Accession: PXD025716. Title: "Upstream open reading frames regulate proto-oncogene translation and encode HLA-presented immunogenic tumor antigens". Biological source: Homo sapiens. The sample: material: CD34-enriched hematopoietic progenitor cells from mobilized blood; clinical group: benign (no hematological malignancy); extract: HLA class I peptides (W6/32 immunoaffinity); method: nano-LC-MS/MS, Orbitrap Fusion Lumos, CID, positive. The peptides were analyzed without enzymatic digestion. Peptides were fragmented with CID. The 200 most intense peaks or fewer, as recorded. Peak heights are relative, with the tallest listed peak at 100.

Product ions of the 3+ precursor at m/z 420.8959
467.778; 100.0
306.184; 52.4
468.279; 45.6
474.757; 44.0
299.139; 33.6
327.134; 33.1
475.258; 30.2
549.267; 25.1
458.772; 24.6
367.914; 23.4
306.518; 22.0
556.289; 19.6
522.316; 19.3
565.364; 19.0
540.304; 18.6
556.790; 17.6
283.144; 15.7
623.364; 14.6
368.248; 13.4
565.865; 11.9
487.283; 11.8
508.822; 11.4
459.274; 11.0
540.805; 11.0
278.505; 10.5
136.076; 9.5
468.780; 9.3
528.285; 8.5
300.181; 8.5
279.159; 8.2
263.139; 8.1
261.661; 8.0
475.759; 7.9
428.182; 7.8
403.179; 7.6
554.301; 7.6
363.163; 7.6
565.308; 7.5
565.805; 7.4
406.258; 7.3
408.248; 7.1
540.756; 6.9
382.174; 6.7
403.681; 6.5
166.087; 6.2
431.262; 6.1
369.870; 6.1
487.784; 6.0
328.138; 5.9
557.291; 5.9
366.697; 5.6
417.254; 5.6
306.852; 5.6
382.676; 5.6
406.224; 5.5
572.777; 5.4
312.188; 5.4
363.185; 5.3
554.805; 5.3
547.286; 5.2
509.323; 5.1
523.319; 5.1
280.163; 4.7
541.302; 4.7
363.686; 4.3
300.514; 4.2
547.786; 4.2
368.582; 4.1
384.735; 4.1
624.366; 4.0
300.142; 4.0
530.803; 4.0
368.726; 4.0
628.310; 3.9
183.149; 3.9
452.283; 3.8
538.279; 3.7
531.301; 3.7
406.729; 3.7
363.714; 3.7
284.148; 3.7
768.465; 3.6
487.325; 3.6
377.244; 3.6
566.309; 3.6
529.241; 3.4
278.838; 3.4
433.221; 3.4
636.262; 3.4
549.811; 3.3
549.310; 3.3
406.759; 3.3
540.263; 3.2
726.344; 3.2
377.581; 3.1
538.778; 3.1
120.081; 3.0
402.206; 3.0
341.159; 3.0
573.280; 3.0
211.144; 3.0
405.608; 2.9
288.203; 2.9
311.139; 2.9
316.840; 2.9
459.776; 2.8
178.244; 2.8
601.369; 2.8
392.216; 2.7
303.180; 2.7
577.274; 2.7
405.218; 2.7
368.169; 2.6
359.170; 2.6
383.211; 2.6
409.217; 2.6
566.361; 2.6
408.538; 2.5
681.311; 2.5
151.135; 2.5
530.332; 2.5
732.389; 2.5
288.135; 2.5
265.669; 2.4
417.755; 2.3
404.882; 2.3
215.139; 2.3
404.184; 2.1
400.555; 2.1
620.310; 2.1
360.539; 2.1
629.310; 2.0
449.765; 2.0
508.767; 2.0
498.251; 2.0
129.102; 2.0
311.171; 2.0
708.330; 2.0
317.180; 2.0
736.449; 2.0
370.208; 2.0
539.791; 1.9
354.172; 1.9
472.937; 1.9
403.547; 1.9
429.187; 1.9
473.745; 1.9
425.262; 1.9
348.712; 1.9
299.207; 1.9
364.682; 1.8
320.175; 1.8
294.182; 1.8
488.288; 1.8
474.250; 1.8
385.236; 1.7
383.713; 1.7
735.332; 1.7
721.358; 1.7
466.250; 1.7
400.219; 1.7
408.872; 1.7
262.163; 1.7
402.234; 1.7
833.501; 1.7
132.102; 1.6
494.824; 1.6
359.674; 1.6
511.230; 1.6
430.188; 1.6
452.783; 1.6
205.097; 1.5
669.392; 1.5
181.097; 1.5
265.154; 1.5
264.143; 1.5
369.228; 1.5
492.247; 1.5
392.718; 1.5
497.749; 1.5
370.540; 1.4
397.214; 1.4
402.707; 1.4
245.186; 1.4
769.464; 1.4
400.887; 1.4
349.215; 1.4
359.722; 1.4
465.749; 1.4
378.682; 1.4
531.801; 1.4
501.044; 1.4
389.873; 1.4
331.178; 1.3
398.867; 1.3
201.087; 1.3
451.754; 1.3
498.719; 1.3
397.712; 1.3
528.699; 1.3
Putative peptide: YYTPITPHLR
Probability: 99%
Could also be: nothing close
Mods: none | Molecular formula: C60H89N15O15 | Calculated monoisotopic mass: 1259.6663 Da | Precursor error: -0.3 ppm | Intensity explained: 38% | Bonds covered: 8 of 9 | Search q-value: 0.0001 | From protein: Polypyrimidine tract-binding protein 3 (PTBP3, O95758) | Location: 113-122 | Order not shown by the fragments: L9-R10
Explained peaks: 288.203 is y2 +LR, 425.262 is y3 +H, 522.316 is y4 +P, 261.661 is y4++, 623.364 is y5 +T, 312.188 is y5++, 736.449 is y6 +I, 368.726 is y6++, 833.501 is y7 +P, 417.254 is y7++, 278.505 is y7+++, 467.778 is y8++ +T, 549.310 is y9++ +Y, 327.134 is b2 +YY, 428.182 is b3 +T, 303.180 is y5-H2O++, 359.722 is y6-H2O++, 408.248 is y7-H2O++, 458.772 is y8-H2O++, 540.304 is y9-H2O++, 620.310 is b5-H2O, 721.358 is b6-H2O, 299.139 is a2, 475.258 is int. YTPI, 136.076 is imm Y, 262.163 is y4++ isotope, 278.838 is y7+++ isotope, 300.142 is a2 isotope, 328.138 is b2 isotope, 369.228 is y6++ isotope, 417.755 is y7++ isotope, 429.187 is b3 isotope, 459.274 is y8-H2O++ isotope, 459.776 is y8-H2O++ 2nd isotope, 468.279 is y8++ isotope, 468.780 is y8++ 2nd isotope, 523.319 is y4 isotope, 540.805 is y9-H2O++ isotope, 541.302 is y9-H2O++ 2nd isotope, 549.811 is y9++ isotope, 624.366 is y5 isotope